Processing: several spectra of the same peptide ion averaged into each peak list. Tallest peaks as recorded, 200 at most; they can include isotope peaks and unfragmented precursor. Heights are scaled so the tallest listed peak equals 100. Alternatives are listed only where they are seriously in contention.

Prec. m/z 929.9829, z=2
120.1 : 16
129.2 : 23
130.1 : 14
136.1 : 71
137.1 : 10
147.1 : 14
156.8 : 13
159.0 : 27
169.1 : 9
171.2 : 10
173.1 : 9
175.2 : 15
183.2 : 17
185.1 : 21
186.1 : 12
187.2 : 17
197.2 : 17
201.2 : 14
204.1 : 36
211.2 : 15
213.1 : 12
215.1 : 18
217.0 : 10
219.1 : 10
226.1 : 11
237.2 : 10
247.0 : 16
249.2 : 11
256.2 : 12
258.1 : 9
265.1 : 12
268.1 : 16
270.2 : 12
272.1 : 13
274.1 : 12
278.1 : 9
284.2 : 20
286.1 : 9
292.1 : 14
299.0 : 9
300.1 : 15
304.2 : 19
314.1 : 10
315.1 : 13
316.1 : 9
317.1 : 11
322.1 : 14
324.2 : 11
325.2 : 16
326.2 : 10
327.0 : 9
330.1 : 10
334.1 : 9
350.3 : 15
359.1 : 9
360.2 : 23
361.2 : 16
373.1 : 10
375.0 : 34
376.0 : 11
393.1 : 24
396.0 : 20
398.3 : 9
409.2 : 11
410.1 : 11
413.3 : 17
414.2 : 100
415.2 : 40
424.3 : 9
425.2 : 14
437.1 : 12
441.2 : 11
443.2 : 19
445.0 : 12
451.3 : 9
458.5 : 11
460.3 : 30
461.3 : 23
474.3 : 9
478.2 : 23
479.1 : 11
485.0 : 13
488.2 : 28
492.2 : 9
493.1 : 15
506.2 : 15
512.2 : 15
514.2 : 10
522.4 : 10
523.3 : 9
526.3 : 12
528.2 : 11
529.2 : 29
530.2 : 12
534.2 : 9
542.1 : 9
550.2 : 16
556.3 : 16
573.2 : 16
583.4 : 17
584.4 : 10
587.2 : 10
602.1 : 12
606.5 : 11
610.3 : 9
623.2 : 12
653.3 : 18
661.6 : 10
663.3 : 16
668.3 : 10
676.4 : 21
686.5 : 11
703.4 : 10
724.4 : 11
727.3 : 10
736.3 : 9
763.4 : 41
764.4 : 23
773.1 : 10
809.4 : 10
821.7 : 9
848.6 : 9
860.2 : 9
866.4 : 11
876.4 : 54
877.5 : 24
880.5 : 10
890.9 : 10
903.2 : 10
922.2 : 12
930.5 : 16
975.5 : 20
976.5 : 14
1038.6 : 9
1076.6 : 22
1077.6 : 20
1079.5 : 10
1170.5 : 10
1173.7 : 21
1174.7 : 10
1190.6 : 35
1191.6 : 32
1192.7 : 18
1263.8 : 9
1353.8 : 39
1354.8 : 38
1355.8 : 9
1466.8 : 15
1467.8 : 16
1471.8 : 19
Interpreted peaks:
y1 +K: 147.1
y2 +G: 204.1
y3 +L: 317.1
y4 +P: 414.2
y5 +D: 529.2
y6 +F: 676.4
y7 +S: 763.4
y8 +L: 876.4
y9 +V: 975.5
y10 +T: 1076.6
y11 +N: 1190.6
y12 +Y: 1353.8
y13 +L: 1466.8
b3 +AGY: 292.1
b4 +T: 393.1
b5 +L: 506.2
b3-H2O: 274.1
b4-H2O: 375.0
a5: 478.2
b2 or y1-H2O: 129.2
Imm-F: 120.1
Imm-Y: 136.1
b4-H2O isotope: 376.0
y5 isotope: 530.2
y7 isotope: 764.4
y8 isotope: 877.5
y9 isotope: 976.5
y11 isotope: 1191.6
y12 isotope: 1354.8
y13 isotope: 1467.8
Ranked matches: {"AGYTLYNTVLSFDPLGK": 0.99}
Modified residues: none | Formula: C87H131N19O26 | Theoretical neutral mass: 1857.9513 Da | Matched intensity: 35% | Bonds covered: 14 of 16

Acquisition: Species of origin: Zea mays. The data were collected using HCD fragmentation. Fragment masses are of low resolution, good to about 0.5 m/z.